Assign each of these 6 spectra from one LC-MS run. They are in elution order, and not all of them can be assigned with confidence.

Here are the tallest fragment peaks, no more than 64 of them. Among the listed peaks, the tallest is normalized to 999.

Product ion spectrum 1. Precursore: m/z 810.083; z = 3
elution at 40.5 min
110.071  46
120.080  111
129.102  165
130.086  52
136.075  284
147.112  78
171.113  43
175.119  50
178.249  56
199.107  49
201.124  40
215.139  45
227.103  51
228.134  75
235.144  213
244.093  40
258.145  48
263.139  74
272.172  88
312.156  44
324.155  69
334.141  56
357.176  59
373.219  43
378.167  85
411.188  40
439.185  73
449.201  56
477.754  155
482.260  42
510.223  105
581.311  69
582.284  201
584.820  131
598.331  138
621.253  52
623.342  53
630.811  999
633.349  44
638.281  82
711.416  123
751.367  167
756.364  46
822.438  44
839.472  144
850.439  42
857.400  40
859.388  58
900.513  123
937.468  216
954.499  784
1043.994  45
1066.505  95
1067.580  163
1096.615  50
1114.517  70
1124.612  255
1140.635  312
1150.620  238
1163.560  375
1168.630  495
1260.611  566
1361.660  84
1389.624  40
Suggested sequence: VNRVELQDITPPESVLQAM[Dioxidation]EK, fairly confident
Labelled peaks: y11^2 at 630.811, b8 at 954.499, y11 at 1260.611, b10 at 1168.630, y10 at 1163.560, a10 at 1140.635, b10-H2O at 1150.620, y8 at 937.468, y10^2 at 582.284, y6 at 751.367, y1-H2O at 129.102, b9 at 1067.580, b8^2 at 477.754, b7 at 839.472, b5 at 598.331, b10^2 at 584.820, b6 at 711.416, y4 at 510.223, y9 at 1066.505, y12 at 1361.660, y5 at 638.281, y1 at 147.112, y3 at 439.185, int(PPE) at 324.155, int(LQD) at 357.176, int(PPESVL) at 623.342, y5-NH3 at 621.253, y1-NH3 at 130.086, int(PE) at 227.103, int(TP) at 199.107, y2-H2O at 258.145, int(IT) at 215.139, b11^2 at 633.349, b7-NH3 at 822.438, int(TP-CO) at 171.113, y7 at 850.439, int(QD) at 244.093, int(PPES) at 411.188

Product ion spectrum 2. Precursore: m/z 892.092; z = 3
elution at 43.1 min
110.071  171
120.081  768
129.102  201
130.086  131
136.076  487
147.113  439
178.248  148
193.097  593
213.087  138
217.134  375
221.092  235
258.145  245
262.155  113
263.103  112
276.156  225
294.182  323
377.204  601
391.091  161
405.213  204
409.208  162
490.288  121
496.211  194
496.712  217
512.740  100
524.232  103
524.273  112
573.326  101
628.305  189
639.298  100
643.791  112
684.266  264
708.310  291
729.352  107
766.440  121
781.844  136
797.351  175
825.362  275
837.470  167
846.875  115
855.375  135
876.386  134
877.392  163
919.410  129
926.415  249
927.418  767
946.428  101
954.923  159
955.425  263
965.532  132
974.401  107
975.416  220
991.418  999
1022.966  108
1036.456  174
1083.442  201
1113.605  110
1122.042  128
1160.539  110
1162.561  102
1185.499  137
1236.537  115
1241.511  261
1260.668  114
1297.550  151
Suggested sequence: FN[Deamidated]GLSKDEQHEEFFQAYIITEK, confident
Labelled peaks: imm F at 120.081, y3 at 377.204, imm Y at 136.076, y1 at 147.113, b12^2 at 708.310, b16^2 isotope at 955.425, y2-H2O at 258.145, y2 at 276.156, y1-H2O at 129.102, b17^2 at 1036.456, imm H at 110.071, y7 at 837.470, b16^2 at 954.923, b13^2 at 781.844, b14^2 at 855.375, y8 at 965.532, y1-NH3 at 130.086, b15^2 at 919.410, y6 at 766.440, y4 at 490.288, b2 at 263.103, b11^2 at 643.791

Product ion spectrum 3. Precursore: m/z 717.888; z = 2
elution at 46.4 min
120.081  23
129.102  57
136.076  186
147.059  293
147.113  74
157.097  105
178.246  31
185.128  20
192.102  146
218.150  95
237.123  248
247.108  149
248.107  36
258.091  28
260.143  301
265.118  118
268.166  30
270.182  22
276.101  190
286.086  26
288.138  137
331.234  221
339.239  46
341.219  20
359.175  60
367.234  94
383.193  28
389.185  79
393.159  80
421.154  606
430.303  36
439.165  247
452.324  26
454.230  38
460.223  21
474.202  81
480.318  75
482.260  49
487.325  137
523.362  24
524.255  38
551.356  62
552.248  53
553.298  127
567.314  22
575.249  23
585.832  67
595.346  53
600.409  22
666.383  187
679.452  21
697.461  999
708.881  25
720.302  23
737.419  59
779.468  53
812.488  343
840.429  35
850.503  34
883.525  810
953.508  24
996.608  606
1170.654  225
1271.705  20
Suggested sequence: none found

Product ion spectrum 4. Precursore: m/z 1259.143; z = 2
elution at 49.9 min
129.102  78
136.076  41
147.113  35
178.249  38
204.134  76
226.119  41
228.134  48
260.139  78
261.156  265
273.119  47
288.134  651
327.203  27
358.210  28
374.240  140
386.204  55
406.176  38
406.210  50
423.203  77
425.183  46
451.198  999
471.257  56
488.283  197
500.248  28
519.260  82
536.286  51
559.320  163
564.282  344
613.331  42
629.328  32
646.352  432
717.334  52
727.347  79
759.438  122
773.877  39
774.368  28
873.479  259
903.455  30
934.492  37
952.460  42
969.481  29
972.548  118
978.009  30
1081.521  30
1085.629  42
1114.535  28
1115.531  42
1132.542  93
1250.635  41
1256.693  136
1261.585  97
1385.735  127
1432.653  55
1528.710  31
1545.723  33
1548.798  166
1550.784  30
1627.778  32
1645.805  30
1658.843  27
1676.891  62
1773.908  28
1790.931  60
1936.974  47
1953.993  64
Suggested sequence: [Delta:H(2)C(2)]-FNYIYNKYEGNIVNISANIGGK, fairly confident
Labelled peaks: b3 at 451.198, b2 at 288.134, y7 at 646.352, b4 at 564.282, y3 at 261.156, y9 at 873.479, y5 at 488.283, y15 at 1548.798, y6 at 559.320, y4 at 374.240, y13 at 1256.693, y14 at 1385.735, y8 at 759.438, y10 at 972.548, b9 at 1261.585, b8 at 1132.542, b5 at 727.347, y1-H2O at 129.102, a2 at 260.139, a3 at 423.203, y2 at 204.134, y18 at 1953.993, y16 at 1676.891, y17 at 1790.931, y5-NH3 at 471.257, int(NISA) at 386.204, b11 at 1432.653, a4 at 536.286, int(YNK) at 406.210, int(NI) at 228.134, int(SAN) at 273.119, y18-NH3 at 1936.974, b8-NH3 at 1115.531, b7-NH3 at 952.460, y11 at 1085.629, imm Y at 136.076, parent-NH3^2 at 1250.635, y1 at 147.113, b12 at 1545.723, y7-NH3 at 629.328, b13-NH3 at 1627.778, b12-NH3 at 1528.710, b7 at 969.481, b8-H2O at 1114.535, y17-NH3 at 1773.908, int(NIV) at 327.203

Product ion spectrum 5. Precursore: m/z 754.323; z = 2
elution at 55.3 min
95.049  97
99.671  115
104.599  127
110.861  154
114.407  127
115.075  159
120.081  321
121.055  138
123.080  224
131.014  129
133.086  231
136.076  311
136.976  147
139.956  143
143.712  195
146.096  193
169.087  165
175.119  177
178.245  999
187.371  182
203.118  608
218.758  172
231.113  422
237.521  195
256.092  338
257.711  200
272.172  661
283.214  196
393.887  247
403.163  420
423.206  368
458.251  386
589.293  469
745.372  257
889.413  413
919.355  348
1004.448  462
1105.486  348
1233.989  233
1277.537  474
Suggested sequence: [Delta:H(2)C(2)]-FGGDTDNWMWPR, fairly confident
Labelled peaks: y2 at 272.172, a2 at 203.118, y10 at 1277.537, y4 at 589.293, y7 at 1004.448, b2 at 231.113, b4 at 403.163, y6 at 889.413, y3 at 458.251, b8 at 919.355, y8 at 1105.486, imm F at 120.081, a1 at 146.096, y1 at 175.119

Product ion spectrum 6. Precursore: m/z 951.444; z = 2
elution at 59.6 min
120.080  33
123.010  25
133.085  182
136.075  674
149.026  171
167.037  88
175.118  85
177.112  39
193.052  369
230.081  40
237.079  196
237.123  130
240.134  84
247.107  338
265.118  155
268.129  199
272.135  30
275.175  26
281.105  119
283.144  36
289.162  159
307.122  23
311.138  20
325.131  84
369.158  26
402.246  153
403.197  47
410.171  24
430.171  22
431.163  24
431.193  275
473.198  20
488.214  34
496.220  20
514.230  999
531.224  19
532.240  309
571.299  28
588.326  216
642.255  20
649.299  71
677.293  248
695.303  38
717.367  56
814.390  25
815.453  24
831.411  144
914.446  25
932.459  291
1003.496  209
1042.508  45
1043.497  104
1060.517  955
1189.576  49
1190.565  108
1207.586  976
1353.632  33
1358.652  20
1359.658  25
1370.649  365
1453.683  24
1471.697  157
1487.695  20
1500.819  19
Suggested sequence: GN[Ammonia-loss]LYTYFGATNEWINR, leaning
Labelled peaks: b5-H2O at 514.230, y10 at 1207.586, y9 at 1060.517, imm Y at 136.075, y11 at 1370.649, int(YT-H2O) at 247.107, b5 at 532.240, y7 at 932.459, b4 at 431.193, b6-H2O at 677.293, y4 at 588.326, y8 at 1003.496, b3 at 268.129, y2 at 289.162, y12 at 1471.697, int(YT) at 265.118, y3 at 402.246, y6 at 831.411, int(YT-CO) at 237.123, y10-NH3 at 1190.565, y9-NH3 at 1043.497, y1 at 175.118, a3 at 240.134, y5 at 717.367, y10-H2O at 1189.576, a4 at 403.197, y9-H2O at 1042.508, b6 at 695.303, int(YF-CO) at 283.144, imm F at 120.080, y11-NH3 at 1353.632, y2-NH3 at 272.135, y4-NH3 at 571.299, y6-NH3 at 814.390, y7-H2O at 914.446, y12-H2O at 1453.683, int(NEW) at 430.171, int(YF) at 311.138

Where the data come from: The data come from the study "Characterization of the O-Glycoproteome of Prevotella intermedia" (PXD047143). Sample species: Prevotella intermedia ATCC 25611 = DSM 20706. Sample details: strain: ATCC 25611. The peptides result from digestion with trypsin. Spectra were acquired on Orbitrap Fusion Lumos.